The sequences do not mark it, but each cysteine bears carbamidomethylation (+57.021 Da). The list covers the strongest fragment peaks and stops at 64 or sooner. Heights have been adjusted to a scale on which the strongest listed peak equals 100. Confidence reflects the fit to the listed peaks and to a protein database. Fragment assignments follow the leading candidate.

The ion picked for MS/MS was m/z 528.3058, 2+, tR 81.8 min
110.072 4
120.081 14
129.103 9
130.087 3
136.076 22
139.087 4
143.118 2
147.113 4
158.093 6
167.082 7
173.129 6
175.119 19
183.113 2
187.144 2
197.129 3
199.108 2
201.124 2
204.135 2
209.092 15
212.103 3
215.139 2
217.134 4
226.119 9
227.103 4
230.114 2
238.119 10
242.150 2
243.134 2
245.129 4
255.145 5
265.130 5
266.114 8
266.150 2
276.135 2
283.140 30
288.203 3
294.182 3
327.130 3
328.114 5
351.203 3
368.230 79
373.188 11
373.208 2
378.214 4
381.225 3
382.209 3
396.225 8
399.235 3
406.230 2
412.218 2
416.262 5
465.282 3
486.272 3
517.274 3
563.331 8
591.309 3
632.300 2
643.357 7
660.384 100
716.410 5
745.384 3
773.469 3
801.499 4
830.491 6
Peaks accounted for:
| m/z | ion |
|---|---|
| 175.12 | y1 +R |
| 288.20 | y2 +L |
| 416.26 | y3 +Q |
| 563.33 | y4 +F |
| 660.38 | y5 +P |
| 773.47 | y6 +I |
| 830.49 | y7 +G |
| 226.12 | b2 +KN(-nh3) |
| 283.14 | b3 +G |
| 396.23 | b4 +I |
| 158.09 | y1-17 |
| 399.24 | y3-17 |
| 643.36 | y5-17 |
| 209.09 | b2-17 |
| 265.13 | b3-18 |
| 266.11 | b3-17 |
| 378.21 | b4-18 |
| 255.15 | a3 |
| 368.23 | a4 |
| 217.13 | int(PF-28) |
| 242.15 | int(QL) |
| 245.13 | int(PF) |
| 276.14 | int(FQ) |
| 373.19 | int(PFQ) |
| 486.27 | int(IPFQ) |
| 120.08 | immonium F |
Rank 1: KN(-nh3)GIPFQLR (prob. 70%); else something unlisted (prob. 30%)

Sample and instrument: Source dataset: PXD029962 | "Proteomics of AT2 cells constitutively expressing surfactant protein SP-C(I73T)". Sample source (organism): Mus musculus. Recorded for this sample: strain: C57BL/6J; material: isolated lung alveolar type 2 cells; genotype: wild type (WT/CreERT). Digestion protease: trypsin. For these measurements the instrument was Q Exactive HF and fragmentation was done by HCD.